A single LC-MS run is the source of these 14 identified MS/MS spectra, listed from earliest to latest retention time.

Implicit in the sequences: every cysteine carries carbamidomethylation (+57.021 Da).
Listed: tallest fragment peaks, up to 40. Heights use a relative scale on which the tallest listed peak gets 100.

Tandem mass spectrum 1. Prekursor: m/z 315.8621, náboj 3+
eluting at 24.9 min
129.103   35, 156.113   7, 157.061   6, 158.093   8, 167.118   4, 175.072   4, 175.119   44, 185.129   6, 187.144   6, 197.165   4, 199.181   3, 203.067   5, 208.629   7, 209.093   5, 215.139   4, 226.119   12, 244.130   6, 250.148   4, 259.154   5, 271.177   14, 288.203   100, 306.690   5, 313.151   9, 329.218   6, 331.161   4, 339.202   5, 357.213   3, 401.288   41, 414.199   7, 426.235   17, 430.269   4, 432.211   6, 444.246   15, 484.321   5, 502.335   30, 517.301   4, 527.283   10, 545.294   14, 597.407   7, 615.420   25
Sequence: SDKLTILR, probability 99%
Explained intensity: 74%
Marked peaks:
m/z 158.093: y(1)-NH3
m/z 175.072: a(2)
m/z 175.119: y(1)
m/z 187.144: int LT-CO
m/z 203.067: b(2)
m/z 215.139: int LT
m/z 244.130: int DK
m/z 271.177: y(2)-NH3
m/z 288.203: y(2)
m/z 313.151: b(3)-H2O
m/z 331.161: b(3)
m/z 357.213: int DKL
m/z 401.288: y(3)
m/z 426.235: b(4)-H2O
m/z 444.246: b(4)
m/z 484.321: y(4)-H2O
m/z 502.335: y(4)
m/z 517.301: a(5)
m/z 527.283: b(5)-H2O
m/z 545.294: b(5)
m/z 597.407: y(5)-H2O
m/z 615.420: y(5)

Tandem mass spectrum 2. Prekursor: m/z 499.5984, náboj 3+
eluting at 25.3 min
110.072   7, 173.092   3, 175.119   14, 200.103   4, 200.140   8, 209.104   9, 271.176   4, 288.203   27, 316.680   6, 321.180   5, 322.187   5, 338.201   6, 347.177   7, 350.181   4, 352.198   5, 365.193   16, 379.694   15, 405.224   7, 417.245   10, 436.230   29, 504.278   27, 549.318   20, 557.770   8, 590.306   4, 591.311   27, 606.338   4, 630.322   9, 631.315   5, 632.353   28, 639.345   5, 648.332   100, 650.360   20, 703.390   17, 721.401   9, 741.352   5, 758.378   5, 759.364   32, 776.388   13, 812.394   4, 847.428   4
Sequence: NIHALTAQGSSELR, probability 99%
Explained intensity: 88% | From protein: Ficolin-1 (FCN1, O00602) | Residues: 192-205
Marked peaks:
m/z 110.072: immonium H
m/z 173.092: int TA
m/z 175.119: y(1)
m/z 200.103: int AQ
m/z 200.140: a(2)
m/z 209.104: int HA
m/z 271.176: y(2)-NH3
m/z 288.203: y(2)
m/z 316.680: b(6)-H2O++
m/z 322.187: int IHA
m/z 352.198: b(7)-H2O++
m/z 365.193: b(3)
m/z 379.694: y(7)-H2O++
m/z 417.245: y(3)
m/z 436.230: b(4)
m/z 504.278: y(4)
m/z 549.318: b(5)
m/z 591.311: y(5)
m/z 630.322: y(6)-H2O
m/z 632.353: b(6)-H2O
m/z 648.332: y(6)
m/z 650.360: b(6)
m/z 703.390: b(7)-H2O
m/z 721.401: b(7)
m/z 758.378: y(7)-H2O
m/z 759.364: y(7)-NH3
m/z 776.388: y(7)
m/z 847.428: y(8)

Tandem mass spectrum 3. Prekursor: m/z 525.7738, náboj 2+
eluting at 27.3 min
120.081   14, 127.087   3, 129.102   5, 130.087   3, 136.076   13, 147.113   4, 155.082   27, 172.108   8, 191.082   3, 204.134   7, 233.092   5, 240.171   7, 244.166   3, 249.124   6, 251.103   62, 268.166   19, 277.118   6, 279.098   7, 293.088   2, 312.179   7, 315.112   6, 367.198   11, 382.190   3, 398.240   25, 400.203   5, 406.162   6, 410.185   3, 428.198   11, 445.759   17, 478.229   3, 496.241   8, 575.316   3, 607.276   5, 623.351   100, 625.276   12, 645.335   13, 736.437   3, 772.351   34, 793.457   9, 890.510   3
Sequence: CPGLPGAPGPK, probability 99%
Explained intensity: 45%
Marked peaks:
m/z 129.102: y(1)-H2O
m/z 130.087: y(1)-NH3
m/z 147.113: y(1)
m/z 244.166: y(2)
m/z 268.166: int PGL
m/z 312.179: y(7)++
m/z 315.112: b(3)
m/z 398.240: y(4)
m/z 400.203: a(4)
m/z 410.185: b(4)-H2O
m/z 428.198: b(4)
m/z 445.759: y(10)++
m/z 623.351: y(7)
m/z 736.437: y(8)
m/z 793.457: y(9)
m/z 890.510: y(10)

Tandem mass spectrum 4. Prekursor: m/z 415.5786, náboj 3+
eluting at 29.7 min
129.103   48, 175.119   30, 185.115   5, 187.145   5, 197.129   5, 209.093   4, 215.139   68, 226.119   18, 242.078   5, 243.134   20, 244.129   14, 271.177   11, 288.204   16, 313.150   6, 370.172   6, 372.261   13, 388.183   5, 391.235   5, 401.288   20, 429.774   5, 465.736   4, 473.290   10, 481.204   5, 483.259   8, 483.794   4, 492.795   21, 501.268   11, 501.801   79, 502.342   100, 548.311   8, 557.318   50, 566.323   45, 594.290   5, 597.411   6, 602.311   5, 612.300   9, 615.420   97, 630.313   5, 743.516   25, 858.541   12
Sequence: LEGSDKLTILR, probability 99%
Explained intensity: 69%
Marked peaks:
m/z 175.119: y(1)
m/z 215.139: a(2)
m/z 243.134: b(2)
m/z 244.129: int DK
m/z 271.177: y(2)-NH3
m/z 288.204: y(2)
m/z 372.261: y(6)++
m/z 388.183: int GSDK
m/z 401.288: y(3)
m/z 429.774: y(7)++
m/z 473.290: y(8)++
m/z 492.795: y(9)-H2O++
m/z 501.801: y(9)++
m/z 557.318: y(10)-H2O++
m/z 566.323: y(10)++
m/z 597.411: y(5)-H2O
m/z 602.311: a(6)
m/z 612.300: b(6)-H2O
m/z 615.420: y(5)
m/z 630.313: b(6)
m/z 743.516: y(6)
m/z 858.541: y(7)

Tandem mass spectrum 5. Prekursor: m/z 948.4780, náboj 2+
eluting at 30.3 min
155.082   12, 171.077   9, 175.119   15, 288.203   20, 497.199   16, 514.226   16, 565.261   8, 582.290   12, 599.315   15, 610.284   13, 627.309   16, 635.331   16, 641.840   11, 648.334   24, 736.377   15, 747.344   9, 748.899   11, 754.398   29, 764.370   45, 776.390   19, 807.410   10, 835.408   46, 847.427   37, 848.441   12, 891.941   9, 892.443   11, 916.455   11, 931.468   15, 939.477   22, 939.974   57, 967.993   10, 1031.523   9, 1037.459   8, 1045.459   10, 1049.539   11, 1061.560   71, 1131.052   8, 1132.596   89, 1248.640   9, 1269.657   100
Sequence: LGNDNIHALTAQGSSELR, probability 99%
Explained intensity: 84% | From protein: Ficolin-1 (FCN1, O00602) | Residues: 188-205
Marked peaks:
m/z 175.119: y(1)
m/z 288.203: y(2)
m/z 497.199: b(5)-NH3
m/z 514.226: b(5)
m/z 599.315: a(6)
m/z 610.284: b(6)-NH3
m/z 627.309: b(6)
m/z 635.331: y(12)++
m/z 648.334: y(6)
m/z 736.377: a(7)
m/z 747.344: b(7)-NH3
m/z 748.899: y(14)++
m/z 764.370: b(7)
m/z 776.390: y(7)
m/z 807.410: a(8)
m/z 835.408: b(8)
m/z 847.427: y(8)
m/z 891.941: y(17)++
m/z 892.443: y(17)++ isotope
m/z 931.468: b(9)-NH3
m/z 939.477: parent-H2O++
m/z 939.974: parent-NH3++
m/z 1031.523: b(10)-H2O
m/z 1049.539: b(10)
m/z 1061.560: y(10)
m/z 1132.596: y(11)
m/z 1248.640: b(12)
m/z 1269.657: y(12)

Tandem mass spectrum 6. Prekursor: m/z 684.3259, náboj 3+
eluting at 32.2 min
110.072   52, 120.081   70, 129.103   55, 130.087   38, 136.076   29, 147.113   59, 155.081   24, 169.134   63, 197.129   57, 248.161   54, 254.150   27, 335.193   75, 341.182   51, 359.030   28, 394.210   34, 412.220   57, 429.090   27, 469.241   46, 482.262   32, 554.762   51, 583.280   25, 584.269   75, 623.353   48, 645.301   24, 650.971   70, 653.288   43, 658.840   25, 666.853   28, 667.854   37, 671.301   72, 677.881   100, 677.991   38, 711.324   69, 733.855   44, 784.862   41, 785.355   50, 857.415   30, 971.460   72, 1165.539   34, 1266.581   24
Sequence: [Acetyl]-VGGSAGNSLTGHNNNFFSTK, probability 99%
Explained intensity: 39% | From protein: Ficolin-1 (FCN1, O00602) | Residues: 240-259
Marked peaks:
m/z 110.072: immonium H
m/z 120.081: immonium F
m/z 129.103: y(1)-H2O
m/z 130.087: y(1)-NH3
m/z 147.113: y(1)
m/z 248.161: y(2)
m/z 335.193: y(3)
m/z 482.262: y(4)
m/z 554.762: y(9)++
m/z 733.855: y(13)++
m/z 785.355: b(16)++
m/z 857.415: y(7)
m/z 971.460: y(8)
m/z 1165.539: y(10)
m/z 1266.581: y(11)

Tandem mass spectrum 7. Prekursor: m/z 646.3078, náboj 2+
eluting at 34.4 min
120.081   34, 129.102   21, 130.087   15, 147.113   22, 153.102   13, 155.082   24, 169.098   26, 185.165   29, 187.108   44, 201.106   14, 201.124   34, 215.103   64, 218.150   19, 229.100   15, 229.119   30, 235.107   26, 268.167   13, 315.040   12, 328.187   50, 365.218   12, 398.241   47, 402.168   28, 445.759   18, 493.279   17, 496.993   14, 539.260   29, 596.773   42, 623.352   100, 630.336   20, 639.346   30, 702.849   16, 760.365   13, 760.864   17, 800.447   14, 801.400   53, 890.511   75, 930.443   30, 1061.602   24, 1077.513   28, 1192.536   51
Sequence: VDFEGNHQFAK, probability 99%
Explained intensity: 45% | From protein: Ficolin-1 (FCN1, O00602) | Residues: 209-219
Marked peaks:
m/z 120.081: immonium F
m/z 129.102: y(1)-H2O
m/z 130.087: y(1)-NH3
m/z 147.113: y(1)
m/z 187.108: a(2)
m/z 201.124: y(2)-NH3
m/z 215.103: b(2)
m/z 218.150: y(2)
m/z 365.218: y(3)
m/z 493.279: y(4)
m/z 539.260: y(9)++
m/z 596.773: y(10)++
m/z 630.336: y(5)
m/z 801.400: y(7)
m/z 930.443: y(8)
m/z 1077.513: y(9)
m/z 1192.536: y(10)

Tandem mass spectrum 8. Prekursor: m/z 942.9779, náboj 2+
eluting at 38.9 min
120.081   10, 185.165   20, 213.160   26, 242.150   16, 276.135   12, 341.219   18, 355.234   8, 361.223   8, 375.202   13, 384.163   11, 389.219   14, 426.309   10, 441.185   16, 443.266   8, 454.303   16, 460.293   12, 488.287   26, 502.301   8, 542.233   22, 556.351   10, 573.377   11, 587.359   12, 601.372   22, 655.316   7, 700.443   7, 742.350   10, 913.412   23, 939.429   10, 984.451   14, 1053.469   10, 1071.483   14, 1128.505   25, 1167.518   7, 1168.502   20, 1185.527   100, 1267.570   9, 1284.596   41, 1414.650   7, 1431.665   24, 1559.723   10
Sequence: LVLGAFVGGSAGNSLTGHNN, probability 99%
Explained intensity: 83% | From protein: Ficolin-1 (FCN1, O00602) | Residues: 234-253
Marked peaks:
m/z 120.081: immonium F
m/z 185.165: a(2)
m/z 213.160: b(2)
m/z 242.150: int LGA
m/z 276.135: int GAF
m/z 341.219: int VLGA
m/z 375.202: int GAFV
m/z 384.163: y(3)
m/z 389.219: int LGAF
m/z 426.309: a(5)
m/z 441.185: y(4)
m/z 454.303: b(5)
m/z 542.233: y(5)
m/z 573.377: a(6)
m/z 601.372: b(6)
m/z 655.316: y(6)
m/z 700.443: b(7)
m/z 742.350: y(7)
m/z 913.412: y(9)
m/z 984.451: y(10)
m/z 1053.469: y(11)-H2O
m/z 1071.483: y(11)
m/z 1128.505: y(12)
m/z 1167.518: y(13)-H2O
m/z 1168.502: y(13)-NH3
m/z 1185.527: y(13)
m/z 1267.570: y(14)-NH3
m/z 1284.596: y(14)
m/z 1431.665: y(15)
m/z 1559.723: y(17)

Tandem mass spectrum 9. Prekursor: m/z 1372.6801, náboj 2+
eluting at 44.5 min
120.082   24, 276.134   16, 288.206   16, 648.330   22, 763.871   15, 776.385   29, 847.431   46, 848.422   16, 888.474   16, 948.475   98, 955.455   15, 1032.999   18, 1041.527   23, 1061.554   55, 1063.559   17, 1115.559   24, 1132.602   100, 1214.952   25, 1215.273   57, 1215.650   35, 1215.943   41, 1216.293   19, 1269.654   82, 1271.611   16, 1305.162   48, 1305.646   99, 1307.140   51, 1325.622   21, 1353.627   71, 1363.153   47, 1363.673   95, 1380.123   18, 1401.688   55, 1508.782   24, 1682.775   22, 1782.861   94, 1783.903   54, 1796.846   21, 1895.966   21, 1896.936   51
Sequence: SQLGEFWLGNDNIHALTAQGSSELR picked at isotope +1, probability 90%
Explained intensity: 54% | From protein: Ficolin-1 (FCN1, O00602) | Residues: 181-205
Marked peaks:
m/z 120.082: immonium F
m/z 288.206: y(2)
m/z 648.330: y(6)
m/z 776.385: y(7)
m/z 847.431: y(8)
m/z 948.475: y(9)
m/z 1032.999: y(19)-NH3++
m/z 1041.527: y(19)++
m/z 1061.554: y(10)
m/z 1115.559: y(11)-NH3
m/z 1132.602: y(11)
m/z 1269.654: y(12)
m/z 1363.153: parent-H2O++
m/z 1363.673: parent-NH3++
m/z 1682.775: b(15)
m/z 1782.861: y(17)
m/z 1895.966: y(18)
m/z 1896.936: b(17)

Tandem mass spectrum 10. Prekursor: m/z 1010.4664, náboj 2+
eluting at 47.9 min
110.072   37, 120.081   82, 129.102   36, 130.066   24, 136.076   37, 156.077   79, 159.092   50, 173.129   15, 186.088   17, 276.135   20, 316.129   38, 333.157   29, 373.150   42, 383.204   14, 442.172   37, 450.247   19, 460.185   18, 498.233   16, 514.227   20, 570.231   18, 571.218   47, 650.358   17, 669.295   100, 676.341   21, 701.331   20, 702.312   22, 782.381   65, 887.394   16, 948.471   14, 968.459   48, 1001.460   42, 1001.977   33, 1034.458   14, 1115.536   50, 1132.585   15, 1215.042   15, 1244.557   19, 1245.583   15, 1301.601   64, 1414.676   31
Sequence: QGFGSQ[Deamidated]LGEFWLGNDNIH, probability 95%
Explained intensity: 69% | From protein: Ficolin-1 (FCN1, O00602) | Residues: 177-194
Marked peaks:
m/z 110.072: immonium H
m/z 120.081: immonium F
m/z 156.077: y(1)
m/z 159.092: immonium W
m/z 186.088: b(2)
m/z 316.129: b(3)-NH3
m/z 333.157: b(3)
m/z 373.150: b(4)-NH3
m/z 383.204: y(3)
m/z 460.185: b(5)-NH3
m/z 498.233: y(4)
m/z 669.295: y(6)
m/z 701.331: b(7)-H2O
m/z 702.312: b(7)-NH3
m/z 782.381: y(7)
m/z 887.394: b(9)-H2O
m/z 968.459: y(8)
m/z 1001.460: parent-H2O++
m/z 1034.458: b(10)-H2O
m/z 1115.536: y(9)
m/z 1244.557: y(10)
m/z 1301.601: y(11)
m/z 1414.676: y(12)

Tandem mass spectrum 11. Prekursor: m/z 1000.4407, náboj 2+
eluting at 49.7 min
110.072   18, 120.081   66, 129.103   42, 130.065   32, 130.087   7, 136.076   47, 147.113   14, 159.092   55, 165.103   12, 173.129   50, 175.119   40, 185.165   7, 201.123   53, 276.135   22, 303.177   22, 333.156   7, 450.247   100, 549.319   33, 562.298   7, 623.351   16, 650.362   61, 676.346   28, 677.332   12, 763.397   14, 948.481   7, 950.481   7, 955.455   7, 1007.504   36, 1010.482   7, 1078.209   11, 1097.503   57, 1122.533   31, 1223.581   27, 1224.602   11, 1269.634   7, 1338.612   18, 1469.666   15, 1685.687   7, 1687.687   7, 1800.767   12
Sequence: [Carbamyl]-VLCDMDTDGGGWTVFQR, probability 90%
Explained intensity: 62%
Marked peaks:
m/z 120.081: immonium F
m/z 159.092: immonium W
m/z 173.129: int TV-CO
m/z 175.119: y(1)
m/z 201.123: int TV
m/z 276.135: int FQ
m/z 303.177: y(2)
m/z 450.247: y(3)
m/z 549.319: y(4)
m/z 650.362: y(5)
m/z 950.481: y(8)
m/z 1007.504: y(9)
m/z 1122.533: y(10)
m/z 1223.581: y(11)
m/z 1338.612: y(12)
m/z 1469.666: y(13)

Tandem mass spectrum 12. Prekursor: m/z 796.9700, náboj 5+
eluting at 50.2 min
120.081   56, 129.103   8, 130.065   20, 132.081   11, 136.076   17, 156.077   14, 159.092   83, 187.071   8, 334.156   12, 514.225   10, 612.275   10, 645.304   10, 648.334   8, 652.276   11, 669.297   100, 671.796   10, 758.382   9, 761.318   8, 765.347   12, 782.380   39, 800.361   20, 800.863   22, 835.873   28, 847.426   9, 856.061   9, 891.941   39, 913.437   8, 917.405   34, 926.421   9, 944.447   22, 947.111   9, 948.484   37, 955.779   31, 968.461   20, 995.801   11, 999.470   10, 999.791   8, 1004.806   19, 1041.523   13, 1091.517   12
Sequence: RMDGSVDFYRDWAAYKQGFGSQLGEFWLGNDNIH picked at isotope +1, probability 85%
Explained intensity: 68% | From protein: Ficolin-1 (FCN1, O00602) | Residues: 161-194
Marked peaks:
m/z 120.081: immonium F
m/z 136.076: immonium Y
m/z 156.077: y(1)
m/z 159.092: immonium W
m/z 187.071: int GE
m/z 334.156: int FW
m/z 612.275: y(5)
m/z 652.276: y(6)-NH3
m/z 669.297: y(6)
m/z 671.796: b(11)++
m/z 761.318: b(7)
m/z 765.347: b(19)+++
m/z 782.380: y(7)
m/z 800.361: b(13)++
m/z 800.863: b(13)++ isotope
m/z 835.873: b(14)++
m/z 856.061: b(22)+++
m/z 917.405: b(15)++
m/z 955.779: b(25)+++
m/z 968.461: y(8)
m/z 1004.806: b(26)+++

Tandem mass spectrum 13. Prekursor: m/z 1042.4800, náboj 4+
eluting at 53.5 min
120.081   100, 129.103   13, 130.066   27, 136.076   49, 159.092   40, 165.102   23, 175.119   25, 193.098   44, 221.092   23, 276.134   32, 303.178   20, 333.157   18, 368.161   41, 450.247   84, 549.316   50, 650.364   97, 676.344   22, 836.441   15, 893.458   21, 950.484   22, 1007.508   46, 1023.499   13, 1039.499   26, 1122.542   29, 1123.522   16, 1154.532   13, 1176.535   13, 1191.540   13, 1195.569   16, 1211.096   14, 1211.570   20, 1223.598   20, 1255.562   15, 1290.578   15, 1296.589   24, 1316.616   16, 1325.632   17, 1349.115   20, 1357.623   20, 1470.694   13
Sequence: HFLSGWHTIYLPDCRPLTVLCDM[Oxidation]DTDGGGWTVFQR, probability 90%
Explained intensity: 60% | From protein: Ficolin-2 (FCN2, Q15485) | Residues: 113-147
Marked peaks:
m/z 120.081: immonium F
m/z 136.076: immonium Y
m/z 159.092: immonium W
m/z 175.119: y(1)
m/z 276.134: int FQ
m/z 303.178: y(2)
m/z 450.247: y(3)
m/z 549.316: y(4)
m/z 650.364: y(5)
m/z 836.441: y(6)
m/z 893.458: y(7)
m/z 950.484: y(8)
m/z 1007.508: y(9)
m/z 1122.542: y(10)
m/z 1211.570: y(21)-H2O++
m/z 1223.598: y(11)
m/z 1349.115: y(23)-H2O++

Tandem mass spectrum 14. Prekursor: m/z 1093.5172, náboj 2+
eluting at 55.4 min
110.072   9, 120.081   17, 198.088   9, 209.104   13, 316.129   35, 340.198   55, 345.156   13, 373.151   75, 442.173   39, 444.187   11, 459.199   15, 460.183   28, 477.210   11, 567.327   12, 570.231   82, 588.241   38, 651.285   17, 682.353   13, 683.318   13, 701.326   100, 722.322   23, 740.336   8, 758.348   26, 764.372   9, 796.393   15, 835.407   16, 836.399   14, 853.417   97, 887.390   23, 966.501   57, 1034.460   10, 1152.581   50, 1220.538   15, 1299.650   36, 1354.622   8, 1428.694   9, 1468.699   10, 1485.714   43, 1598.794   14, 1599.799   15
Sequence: [Gln->pyro-Glu]-QGFGSQLGEFWLGNDNIHAL, probability 99%
Explained intensity: 91% | From protein: Ficolin-1 (FCN1, O00602) | Residues: 177-196
Marked peaks:
m/z 110.072: immonium H
m/z 120.081: immonium F
m/z 209.104: int HA
m/z 316.129: b(3)
m/z 340.198: y(3)
m/z 345.156: a(4)
m/z 373.151: b(4)
m/z 442.173: b(5)-H2O
m/z 460.183: b(5)
m/z 567.327: y(5)
m/z 570.231: b(6)-H2O
m/z 588.241: b(6)
m/z 682.353: y(6)
m/z 683.318: b(7)-H2O
m/z 701.326: b(7)
m/z 740.336: b(8)-H2O
m/z 758.348: b(8)
m/z 796.393: y(7)
m/z 835.407: y(8)-H2O
m/z 836.399: y(8)-NH3
m/z 853.417: y(8)
m/z 887.390: b(9)
m/z 966.501: y(9)
m/z 1034.460: b(10)
m/z 1152.581: y(10)
m/z 1220.538: b(11)
m/z 1299.650: y(11)
m/z 1428.694: y(12)
m/z 1468.699: y(13)-NH3
m/z 1485.714: y(13)
m/z 1598.794: y(14)
m/z 1599.799: y(14) isotope

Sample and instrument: Species of origin: Homo sapiens. Fragmentation type: HCD.